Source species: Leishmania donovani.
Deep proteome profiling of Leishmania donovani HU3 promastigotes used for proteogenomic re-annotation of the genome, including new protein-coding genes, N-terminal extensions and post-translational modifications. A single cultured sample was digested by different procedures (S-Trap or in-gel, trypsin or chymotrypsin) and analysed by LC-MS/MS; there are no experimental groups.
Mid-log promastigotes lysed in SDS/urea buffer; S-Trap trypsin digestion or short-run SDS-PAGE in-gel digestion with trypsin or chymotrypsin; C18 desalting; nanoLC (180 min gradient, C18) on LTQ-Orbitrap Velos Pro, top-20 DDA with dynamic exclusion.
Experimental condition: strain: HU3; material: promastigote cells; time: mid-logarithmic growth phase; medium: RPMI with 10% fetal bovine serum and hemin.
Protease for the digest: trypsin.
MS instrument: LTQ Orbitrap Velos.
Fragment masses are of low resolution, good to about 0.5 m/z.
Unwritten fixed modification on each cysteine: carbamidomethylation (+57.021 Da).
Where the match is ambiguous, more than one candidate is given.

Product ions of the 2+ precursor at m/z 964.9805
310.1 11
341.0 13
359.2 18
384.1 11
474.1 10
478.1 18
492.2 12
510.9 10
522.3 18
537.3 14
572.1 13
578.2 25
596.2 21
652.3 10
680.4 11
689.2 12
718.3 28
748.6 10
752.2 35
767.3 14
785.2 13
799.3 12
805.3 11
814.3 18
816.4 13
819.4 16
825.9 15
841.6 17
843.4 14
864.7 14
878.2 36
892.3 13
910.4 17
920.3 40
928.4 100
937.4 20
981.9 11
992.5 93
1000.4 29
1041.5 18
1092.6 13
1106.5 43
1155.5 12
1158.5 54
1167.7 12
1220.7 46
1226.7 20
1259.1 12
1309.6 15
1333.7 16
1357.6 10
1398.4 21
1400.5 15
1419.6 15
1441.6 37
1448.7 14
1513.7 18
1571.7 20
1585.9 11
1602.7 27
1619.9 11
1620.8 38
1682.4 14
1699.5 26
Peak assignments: y2 = 310.1; y7 = 767.3; y9 = 992.5; y10 = 1106.5; y11 = 1220.7; y12 = 1333.7; y13 = 1448.7; b5 = 596.2; b8 = 937.4; b13 = 1419.6; y4-18 = 492.2; b5-18 = 578.2; b7-18 = 805.3; b8-17 = 920.3; b15-17 = 1602.7
Possible peptides:
1. SYVMDINNPQGSLTVYK (prob. 0.99)
Calculated monoisotopic mass: 1927.9350 Da; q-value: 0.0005; Taxon: Leishmania donovani; Residues the ladder does not order: S1-M4, P9-Q10, G11-L13, T14-V15, Y16-K17